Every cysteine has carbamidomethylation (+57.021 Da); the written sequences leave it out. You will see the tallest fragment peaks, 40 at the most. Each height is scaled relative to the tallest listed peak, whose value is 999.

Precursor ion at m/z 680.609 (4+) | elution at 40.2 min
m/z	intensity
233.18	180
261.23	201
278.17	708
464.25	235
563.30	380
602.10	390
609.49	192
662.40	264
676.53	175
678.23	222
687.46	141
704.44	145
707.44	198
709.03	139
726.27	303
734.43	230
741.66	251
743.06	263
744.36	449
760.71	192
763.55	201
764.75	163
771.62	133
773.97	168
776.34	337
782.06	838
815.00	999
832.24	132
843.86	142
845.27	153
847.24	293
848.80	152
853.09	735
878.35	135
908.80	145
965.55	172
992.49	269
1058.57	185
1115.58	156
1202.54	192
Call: YNVLNWLEKNKDPLNDTVVSVMK [99%]
Modified residues: none
Formula: C122H195N31O37S
Monoisotopic mass: 2718.4051 Da
Explained intensity: 62%
Bonds covered: 13 of 22
Organism: Caenorhabditis elegans
Fragment ions:
233.18	180	?
261.23	201	y2-NH3 or b2-NH3
278.17	708	y2
464.25	235	y4
563.30	380	y5
602.10	390	y11^2
609.49	192	?
662.40	264	y6
676.53	175	?
678.23	222	?
687.46	141	?
704.44	145	?
707.44	198	?
709.03	139	?
726.27	303	?
734.43	230	?
741.66	251	?
743.06	263	?
744.36	449	y19^3
760.71	192	?
763.55	201	y7
764.75	163	?
771.62	133	y14-H2O^2
773.97	168	?
776.34	337	?
782.06	838	y20^3 or b20^3
815.00	999	y21^3 or b21^3
832.24	132	?
843.86	142	?
845.27	153	?
847.24	293	?
848.80	152	?
853.09	735	y22^3
878.35	135	y8
908.80	145	y16^2
965.55	172	y17^2
992.49	269	y9
1058.57	185	y18^2
1115.58	156	y19^2
1202.54	192	y11

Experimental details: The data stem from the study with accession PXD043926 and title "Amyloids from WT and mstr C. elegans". Biological source: Caenorhabditis elegans. Recorded for this sample: strain: N2; genotype: wild type; material: whole worms; time: young adult; extract: amyloid enrichment (water-recovered, NaCl-precipitated insoluble fraction). Enzymatic digestion was performed using trypsin. Data were collected with HCD fragmentation on Orbitrap Fusion Lumos. Expect fragment mass errors of up to 0.5 m/z.